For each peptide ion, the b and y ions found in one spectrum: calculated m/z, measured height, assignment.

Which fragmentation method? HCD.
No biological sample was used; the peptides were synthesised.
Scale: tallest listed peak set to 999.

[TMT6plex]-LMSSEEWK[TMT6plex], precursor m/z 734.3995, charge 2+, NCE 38
343.254: I = 999 (b1)
376.276: I = 669 (y1)
474.295: I = 380 (b2)
561.327: I = 190 (b3)
562.355: I = 460 (y2)
648.359: I = 100 (b4)
691.398: I = 160 (y3)
777.401: I = 160 (b5)
820.440: I = 60 (y4)
906.444: I = 170 (b6)
994.504: I = 80 (y6)
1092.523: I = 20 (b7)
1125.545: I = 60 (y7)

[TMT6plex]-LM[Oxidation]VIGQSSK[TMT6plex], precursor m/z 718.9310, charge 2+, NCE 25
343.254: I = 629 (b1)
376.276: I = 290 (y1)
463.308: I = 240 (y2)
490.290: I = 250 (b2)
547.807: I = 90 (y8++)
550.340: I = 330 (y3)
589.358: I = 280 (b3)
678.398: I = 340 (y4)
702.442: I = 500 (b4)
735.420: I = 999 (y5)
759.464: I = 110 (b5)
848.504: I = 569 (y6)
887.522: I = 150 (b6)
947.572: I = 300 (y7)
974.554: I = 100 (b7)
1094.608: I = 310 (y8)

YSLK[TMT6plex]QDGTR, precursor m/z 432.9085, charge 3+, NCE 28
175.119: I = 80 (y1)
251.103: I = 250 (b2)
288.640: I = 30 (y5++)
333.188: I = 370 (y3)
361.226: I = 130 (b4++)
448.215: I = 260 (y4)
467.269: I = 799 (y6++)
482.769: I = 30 (b6++)
523.811: I = 869 (y7++)
567.327: I = 999 (y8++)
576.274: I = 430 (y5)
721.445: I = 30 (b4)

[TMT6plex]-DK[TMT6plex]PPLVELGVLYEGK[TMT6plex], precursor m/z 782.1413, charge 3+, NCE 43
345.197: I = 270 (b1)
351.731: I = 140 (b2++)
376.276: I = 170 (y1)
400.258: I = 250 (b3++)
433.297: I = 639 (y2)
448.784: I = 60 (b4++)
505.326: I = 819 (b5++)
554.860: I = 529 (b6++)
562.340: I = 420 (y3)
619.381: I = 999 (b7++)
675.924: I = 230 (b8++)
702.455: I = 210 (b2)
704.434: I = 529 (b9++)
725.403: I = 519 (y4)
753.968: I = 70 (b10++)
799.508: I = 40 (b3)
838.487: I = 290 (y5)
937.556: I = 50 (y6)
994.577: I = 130 (y7)
1009.645: I = 90 (b5)
1107.661: I = 40 (y8)
1108.713: I = 70 (b6)
1236.704: I = 60 (y9)
1237.756: I = 80 (b7)

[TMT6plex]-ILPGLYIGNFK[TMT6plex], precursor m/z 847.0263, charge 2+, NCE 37
343.254: I = 999 (b1)
376.276: I = 200 (y1)
456.338: I = 779 (b2)
523.344: I = 140 (y2)
553.391: I = 10 (b3)
610.413: I = 80 (b4)
619.361: I = 50 (y9++)
637.387: I = 100 (y3)
675.903: I = 30 (y10++)
694.409: I = 390 (y4)
723.497: I = 110 (b5)
807.493: I = 210 (y5)
886.560: I = 110 (b6)
970.556: I = 180 (y6)
999.644: I = 50 (b7)
1056.666: I = 20 (b8)
1083.640: I = 60 (y7)
1140.661: I = 80 (y8)
1170.708: I = 30 (b9)
1237.714: I = 669 (y9)
1317.777: I = 20 (b10)
1350.798: I = 140 (y10)

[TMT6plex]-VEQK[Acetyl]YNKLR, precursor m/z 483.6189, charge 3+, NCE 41
175.119: I = 999 (y1)
288.203: I = 210 (y2)
329.239: I = 420 (b1)
416.298: I = 270 (y3)
458.281: I = 549 (b2)
496.288: I = 80 (y7++)
530.341: I = 629 (y4)
586.340: I = 979 (b3)
693.404: I = 480 (y5)
756.445: I = 160 (b4)
863.510: I = 80 (y6)

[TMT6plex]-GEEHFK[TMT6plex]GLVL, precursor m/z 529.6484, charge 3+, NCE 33
132.102: I = 30 (y1)
231.170: I = 151 (y2)
341.672: I = 999 (b4++)
416.234: I = 242 (b2)
521.834: I = 61 (y7++)
545.277: I = 363 (b3)
593.835: I = 151 (b6++)
622.345: I = 91 (b7++)
678.887: I = 182 (b8++)
682.336: I = 151 (b4)
728.422: I = 61 (b9++)
758.534: I = 121 (y5)
905.602: I = 91 (y6)

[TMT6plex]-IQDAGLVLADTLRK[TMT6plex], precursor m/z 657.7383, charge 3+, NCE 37
266.692: I = 10 (y2++)
323.234: I = 40 (y3++)
343.254: I = 270 (b1)
373.758: I = 999 (y4++)
376.276: I = 210 (y1)
431.271: I = 50 (y5++)
466.790: I = 30 (y6++)
471.313: I = 100 (b2)
523.332: I = 60 (y7++)
532.377: I = 10 (y2)
572.866: I = 60 (y8++)
586.340: I = 380 (b3)
629.408: I = 40 (y9++)
693.438: I = 519 (y11++)
714.398: I = 250 (b5)
746.509: I = 70 (y4)
750.951: I = 100 (y12++)
798.470: I = 50 (b13++)
814.980: I = 270 (y13++)
827.482: I = 280 (b6)
861.536: I = 40 (y5)
926.551: I = 180 (b7)
932.573: I = 70 (y6)
1039.635: I = 40 (b8)
1045.657: I = 80 (y7)
1110.672: I = 20 (b9)
1144.725: I = 50 (y8)
1225.699: I = 110 (b10)
1257.809: I = 10 (y9)
1314.831: I = 30 (y10)
1385.868: I = 20 (y11)
1500.895: I = 20 (y12)

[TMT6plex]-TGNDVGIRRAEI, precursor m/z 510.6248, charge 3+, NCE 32
132.102: I = 20 (y1)
407.748: I = 20 (y7++)
457.283: I = 999 (y8++)
502.282: I = 40 (b3)
600.328: I = 10 (y11++)
617.309: I = 569 (b4)
716.378: I = 10 (b5)

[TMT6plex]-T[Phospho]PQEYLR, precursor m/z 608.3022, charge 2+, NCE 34
175.119: I = 430 (y1)
288.203: I = 60 (y2)
403.214: I = 30 (y6++)
411.184: I = 769 (b1)
451.266: I = 210 (y3)
580.309: I = 80 (y4)
636.296: I = 40 (b3)
708.367: I = 60 (y5)
765.338: I = 90 (b4)
805.420: I = 999 (y6)
928.401: I = 50 (b5)
1041.486: I = 20 (b6)

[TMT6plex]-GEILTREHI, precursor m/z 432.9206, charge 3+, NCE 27
132.102: I = 140 (y1)
269.161: I = 20 (y2)
328.180: I = 20 (y5++)
384.722: I = 40 (y6++)
416.234: I = 210 (b2)
441.264: I = 50 (y7++)
450.279: I = 30 (b6++)
514.801: I = 320 (b7++)
529.318: I = 220 (b3)
554.305: I = 30 (y4)
583.330: I = 999 (b8++)
642.402: I = 30 (b4)
655.352: I = 160 (y5)
768.436: I = 60 (y6)

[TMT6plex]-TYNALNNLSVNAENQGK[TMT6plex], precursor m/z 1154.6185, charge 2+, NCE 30
331.218: I = 440 (b1)
376.276: I = 350 (y1)
433.297: I = 649 (y2)
494.281: I = 360 (b2)
561.356: I = 320 (y3)
608.324: I = 659 (b3)
675.399: I = 709 (y4)
679.361: I = 919 (b4)
792.445: I = 789 (b5)
804.441: I = 390 (y5)
875.478: I = 410 (y6)
906.488: I = 609 (b6)
989.521: I = 999 (y7)
1020.531: I = 669 (b7)
1088.590: I = 400 (y8)
1133.615: I = 729 (b8)
1175.622: I = 949 (y9)
1220.647: I = 410 (b9)
1288.706: I = 330 (y10)
1319.716: I = 270 (b10)
1402.749: I = 340 (y11)
1433.759: I = 200 (b11)
1504.796: I = 140 (b12)
1516.792: I = 460 (y12)
1629.876: I = 180 (y13)
1633.838: I = 140 (b13)
1700.913: I = 90 (y14)
1747.881: I = 60 (b14)
1875.940: I = 70 (b15)
1932.961: I = 30 (b16)
1978.019: I = 50 (y16)

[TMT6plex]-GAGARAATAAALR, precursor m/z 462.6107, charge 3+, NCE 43
175.119: I = 999 (y1)
287.192: I = 70 (b1)
288.203: I = 70 (y2)
321.698: I = 180 (b5++)
357.216: I = 10 (b6++)
358.229: I = 150 (b2)
359.240: I = 110 (y3)
392.735: I = 20 (b7++)
415.250: I = 420 (b3)
430.277: I = 220 (y4)
443.259: I = 150 (b8++)
450.772: I = 20 (y9++)
478.777: I = 480 (b9++)
486.287: I = 290 (b4)
501.314: I = 350 (y5)
514.296: I = 679 (b10++)
514.802: I = 360 (y11++)
549.815: I = 230 (b11++)
550.320: I = 160 (y12++)
602.362: I = 280 (y6)
673.399: I = 220 (y7)
744.436: I = 250 (y8)
956.547: I = 20 (b9)
1027.585: I = 50 (b10)
1028.596: I = 40 (y11)
1098.622: I = 20 (b11)